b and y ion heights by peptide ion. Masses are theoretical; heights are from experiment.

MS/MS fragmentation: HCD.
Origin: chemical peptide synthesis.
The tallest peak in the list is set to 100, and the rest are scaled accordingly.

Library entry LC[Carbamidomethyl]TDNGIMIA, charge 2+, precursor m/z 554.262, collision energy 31
(203.139,100%) = y2
(274.122,8%) = b2
(334.180,10%) = y3
(490.197,12%) = b4
(661.261,63%) = b6
(774.345,73%) = b7
(905.386,49%) = b8

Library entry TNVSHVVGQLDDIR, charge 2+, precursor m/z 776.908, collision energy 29
(175.119,14%) = y1
(216.098,41%) = b2
(288.203,99%) = y2
(315.166,12%) = b3
(402.198,7%) = b4
(403.230,16%) = y3
(518.257,4%) = y4
(539.257,33%) = b5
(576.312,28%) = y10(2+)
(619.828,20%) = y11(2+)
(631.341,9%) = y5
(638.326,54%) = b6
(669.362,11%) = y12(2+)
(726.384,5%) = y13(2+)
(737.394,28%) = b7
(759.400,14%) = y6
(794.416,3%) = b8
(816.421,72%) = y7
(915.489,100%) = y8
(922.474,6%) = b9
(1014.558,53%) = y9
(1035.558,2%) = b10
(1150.585,5%) = b11
(1151.617,26%) = y10
(1238.649,28%) = y11
(1265.612,23%) = b12
(1337.717,4%) = y12
(1378.696,3%) = b13

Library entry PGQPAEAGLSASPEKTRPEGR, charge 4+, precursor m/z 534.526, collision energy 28
(155.081,3%) = b2
(232.140,2%) = y2
(283.140,16%) = b3
(357.196,3%) = y9(3+)
(380.193,1%) = b4
(386.207,3%) = y10(3+)
(409.886,1%) = y11(3+)
(438.897,12%) = y12(3+)
(451.230,4%) = b5
(476.592,5%) = y13(3+)
(495.599,7%) = y14(3+)
(519.278,7%) = y15(3+)
(535.291,100%) = y9(2+)
(562.292,3%) = y16(3+)
(578.807,17%) = y10(2+)
(580.273,7%) = b6
(585.971,1%) = y17(3+)
(614.326,18%) = y11(2+)
(614.337,18%) = y5
(618.322,43%) = y18(3+)
(651.310,3%) = b7
(657.842,46%) = y12(2+)
(661.008,1%) = y19(3+)
(680.015,3%) = y20(3+)
(714.384,6%) = y13(2+)
(715.385,2%) = y6
(742.894,11%) = y14(2+)
(778.413,5%) = y15(2+)
(821.415,3%) = b9
(842.934,3%) = y16(2+)

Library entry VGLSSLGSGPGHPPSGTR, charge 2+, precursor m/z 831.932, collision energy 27
(175.119,2%) = y1
(270.181,2%) = b3
(333.188,2%) = y3
(357.213,2%) = b4
(420.220,2%) = y4
(517.273,7%) = y5
(553.771,5%) = y12(2+)
(557.329,2%) = b6
(610.313,4%) = y13(2+)
(614.326,100%) = y6
(653.829,7%) = y14(2+)
(697.345,14%) = y15(2+)
(751.385,5%) = y7
(753.887,8%) = y16(2+)
(782.397,8%) = y17(2+)
(808.406,2%) = y8
(905.459,15%) = y9
(912.479,2%) = b11
(962.480,17%) = y10
(1049.512,69%) = y11
(1049.537,69%) = b12
(1106.534,38%) = y12
(1146.590,3%) = b13
(1219.618,8%) = y13
(1306.650,6%) = y14
(1393.682,4%) = y15

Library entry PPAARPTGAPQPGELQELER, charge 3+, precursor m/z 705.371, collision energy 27
(175.119,4%) = y1
(195.113,2%) = b2
(304.162,2%) = y2
(394.219,1%) = y6(2+)
(410.227,10%) = b9(2+)
(417.246,4%) = y3
(458.754,8%) = b10(2+)
(493.288,2%) = b5
(522.783,100%) = b11(2+)
(535.777,71%) = y9(2+)
(546.288,3%) = y4
(571.309,3%) = b12(2+)
(599.820,3%) = b13(2+)
(648.333,17%) = y11(2+)
(664.341,8%) = b14(2+)
(674.347,10%) = y5
(691.389,1%) = b7
(720.883,4%) = b15(2+)
(784.913,2%) = b16(2+)
(787.431,10%) = y6
(811.413,2%) = y15(2+)
(819.447,27%) = b9
(849.434,7%) = b17(2+)
(916.473,5%) = y7
(916.500,5%) = b10
(924.982,2%) = y17(2+)
(960.500,10%) = y18(2+)
(970.497,2%) = b19(2+)
(973.495,11%) = y8
(1009.027,46%) = y19(2+)
(1044.558,26%) = b11
(1070.548,74%) = y9
(1198.606,3%) = y10
(1295.659,1%) = y11

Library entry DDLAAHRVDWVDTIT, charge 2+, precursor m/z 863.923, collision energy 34
(120.066,4%) = y1
(231.061,23%) = b2
(233.150,12%) = y2
(334.197,1%) = y3
(344.145,52%) = b3
(390.193,4%) = b7(2+)
(415.182,29%) = b4
(439.728,6%) = b8(2+)
(486.219,7%) = b5
(497.241,82%) = b9(2+)
(590.281,59%) = b10(2+)
(623.278,7%) = b6
(639.815,28%) = b11(2+)
(697.328,100%) = b12(2+)
(734.372,3%) = y6
(747.852,19%) = b13(2+)
(779.379,14%) = b7
(804.394,2%) = b14(2+)
(878.448,10%) = b8
(993.475,55%) = b9
(1104.568,4%) = y9
(1179.554,20%) = b10
(1241.627,7%) = y10
(1278.623,11%) = b11
(1312.664,8%) = y11
(1383.702,4%) = y12
(1393.650,26%) = b12
(1494.697,7%) = b13

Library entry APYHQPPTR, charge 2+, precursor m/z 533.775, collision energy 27
(169.097,21%) = b2
(332.160,9%) = b3
(368.198,55%) = y6(2+)
(449.730,44%) = y7(2+)
(469.219,21%) = b4
(470.272,100%) = y4
(498.257,88%) = y8(2+)
(597.278,44%) = b5
(598.331,40%) = y5
(735.390,32%) = y6
(898.453,42%) = y7